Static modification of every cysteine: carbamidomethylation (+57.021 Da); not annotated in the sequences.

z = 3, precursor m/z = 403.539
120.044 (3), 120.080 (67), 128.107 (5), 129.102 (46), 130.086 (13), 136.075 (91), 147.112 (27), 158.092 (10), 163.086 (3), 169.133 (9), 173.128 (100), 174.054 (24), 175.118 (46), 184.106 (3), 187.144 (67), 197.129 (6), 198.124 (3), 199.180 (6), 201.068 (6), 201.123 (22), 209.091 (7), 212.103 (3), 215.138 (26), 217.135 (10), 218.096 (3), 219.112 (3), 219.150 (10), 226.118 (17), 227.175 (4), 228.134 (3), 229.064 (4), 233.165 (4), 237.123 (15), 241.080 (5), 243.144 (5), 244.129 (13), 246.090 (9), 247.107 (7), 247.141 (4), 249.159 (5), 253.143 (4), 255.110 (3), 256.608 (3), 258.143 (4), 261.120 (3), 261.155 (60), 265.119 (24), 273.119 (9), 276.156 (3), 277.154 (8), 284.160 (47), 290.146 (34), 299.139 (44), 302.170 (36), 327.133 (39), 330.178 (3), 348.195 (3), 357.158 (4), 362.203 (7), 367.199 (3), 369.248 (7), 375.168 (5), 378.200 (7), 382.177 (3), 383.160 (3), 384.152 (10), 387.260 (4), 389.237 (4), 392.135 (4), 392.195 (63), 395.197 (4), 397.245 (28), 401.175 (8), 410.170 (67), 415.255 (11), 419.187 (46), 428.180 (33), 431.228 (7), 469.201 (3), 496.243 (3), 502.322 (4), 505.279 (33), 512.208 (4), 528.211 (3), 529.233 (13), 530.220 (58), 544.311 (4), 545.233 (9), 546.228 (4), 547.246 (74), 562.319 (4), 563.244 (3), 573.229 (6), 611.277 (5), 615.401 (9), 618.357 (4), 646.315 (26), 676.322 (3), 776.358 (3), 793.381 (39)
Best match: YYTYLIMNK, confident, 99%
Calculated mass: 1207.5947 Da
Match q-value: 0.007
Taxon: Homo sapiens
Neutral mass: 1207.595 Da
Annotation:
m/z 147.112: y1
m/z 261.155: y2
m/z 392.195: y3
m/z 505.279: y4
m/z 253.143: y4++
m/z 618.357: y5
m/z 327.133: b2
m/z 428.180: b3
m/z 129.102: y1-H2O
m/z 130.086: y1-NH3
m/z 243.144: y2-H2O
m/z 244.129: y2-NH3
m/z 375.168: y3-NH3
m/z 410.170: b3-H2O
m/z 573.229: b4-H2O
m/z 299.139: a2
m/z 378.200: internal-TYL
m/z 136.075: imm(Y)
Probable second peptide in the scan: SITLFVQEDR, charge 3, m/z 403.22; its peaks: y1 175.118, b2 201.123, y2 290.146, b3 302.170, b4 415.255, y3 419.187, y4 547.246, b5 562.319, y5 646.315, y6 793.381

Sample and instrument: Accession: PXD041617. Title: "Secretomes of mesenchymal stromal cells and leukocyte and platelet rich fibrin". The sample was obtained from Homo sapiens. Recorded for this sample: material: L-PRF conditioned medium; extract: conditioned medium, 3 kDa ultrafiltration. Digestion: trypsin. Which instrument and fragmentation? LTQ Orbitrap Elite and HCD.